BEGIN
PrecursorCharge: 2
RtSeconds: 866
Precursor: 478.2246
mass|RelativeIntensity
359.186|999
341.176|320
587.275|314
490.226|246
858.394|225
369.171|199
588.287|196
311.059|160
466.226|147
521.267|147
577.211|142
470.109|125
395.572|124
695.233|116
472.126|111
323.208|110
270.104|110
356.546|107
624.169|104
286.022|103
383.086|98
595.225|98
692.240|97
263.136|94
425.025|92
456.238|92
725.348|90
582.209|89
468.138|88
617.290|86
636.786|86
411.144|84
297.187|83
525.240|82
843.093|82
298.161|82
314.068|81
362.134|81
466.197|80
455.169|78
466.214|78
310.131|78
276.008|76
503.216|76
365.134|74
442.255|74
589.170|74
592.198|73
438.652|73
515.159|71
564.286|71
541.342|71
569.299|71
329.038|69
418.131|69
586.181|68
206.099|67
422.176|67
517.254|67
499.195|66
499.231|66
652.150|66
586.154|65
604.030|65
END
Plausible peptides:
  PDGVPMPDK (confidence 98%)
Mods: none
Calculated mass: 954.4481 Da
Intensity explained: 35%
Bond coverage: 5 of 8
Neutral mass: 954.435 Da
Annotation: 270.104: b3, 341.176: y3-H2O, 359.186: y3, 369.171: b4, 466.226: b5, 490.226: y4, 587.275: y5, 725.348: y7-H2O, 858.394: y8

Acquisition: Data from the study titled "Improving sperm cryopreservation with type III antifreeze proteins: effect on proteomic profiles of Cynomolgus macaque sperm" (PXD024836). Experimental condition: organism: Macaca fascicularis; material: sperm. The sample was digested using trypsin. Recorded on timsTOF Pro.